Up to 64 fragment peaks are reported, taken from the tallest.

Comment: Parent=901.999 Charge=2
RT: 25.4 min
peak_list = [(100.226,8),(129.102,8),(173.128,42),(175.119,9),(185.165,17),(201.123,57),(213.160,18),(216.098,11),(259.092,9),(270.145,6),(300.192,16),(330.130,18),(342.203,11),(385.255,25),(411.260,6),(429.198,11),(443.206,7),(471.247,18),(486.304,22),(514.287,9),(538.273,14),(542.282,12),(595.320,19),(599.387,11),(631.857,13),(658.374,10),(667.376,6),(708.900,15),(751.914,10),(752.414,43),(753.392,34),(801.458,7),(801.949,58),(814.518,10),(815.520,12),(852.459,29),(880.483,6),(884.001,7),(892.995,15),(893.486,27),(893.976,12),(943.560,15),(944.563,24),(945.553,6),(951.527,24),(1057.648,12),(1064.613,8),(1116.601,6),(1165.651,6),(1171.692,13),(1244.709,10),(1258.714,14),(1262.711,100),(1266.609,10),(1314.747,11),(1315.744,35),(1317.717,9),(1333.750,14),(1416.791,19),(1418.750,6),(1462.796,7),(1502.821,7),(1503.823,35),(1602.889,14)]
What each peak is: 175.12: y(1) +R, 385.26: y(3) +PL, 486.30: y(4) +T, 599.39: y(5) +I, 814.52: y(7) +SK, 943.56: y(8) +E, 1171.69: y(10) +N[Deamidated]I, 1258.71: y(11) +S, 1315.74: y(12) +G, 658.37: y(12)++, 1416.79: y(13) +T, 708.90: y(13)++, 1503.82: y(14) +S, 752.41: y(14)++, 1602.89: y(15) +V, 801.95: y(15)++, 201.12: b(2) +TV, 300.19: b(3) +V, 1317.72: b(13), 1418.75: b(14) +T, 173.13: a(2), 893.00: p-H2O++, 893.49: p-NH3++
Putative peptide: TVVSTGSN[Deamidated]IESKITPLR (prob. 0.50)

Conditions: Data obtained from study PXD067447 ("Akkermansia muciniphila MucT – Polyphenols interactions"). Material from Akkermansia muciniphila ATCC BAA-835 was analysed. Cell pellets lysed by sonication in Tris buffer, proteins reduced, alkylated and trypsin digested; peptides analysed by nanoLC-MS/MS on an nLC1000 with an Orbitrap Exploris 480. Sample details: strain: MucT (ATCC BAA-835); material: cells; medium: basal medium; treatment: vehicle control; time: 12 h. The proteins underwent trypsin digestion. How were the spectra acquired? On Orbitrap Exploris 480, using HCD.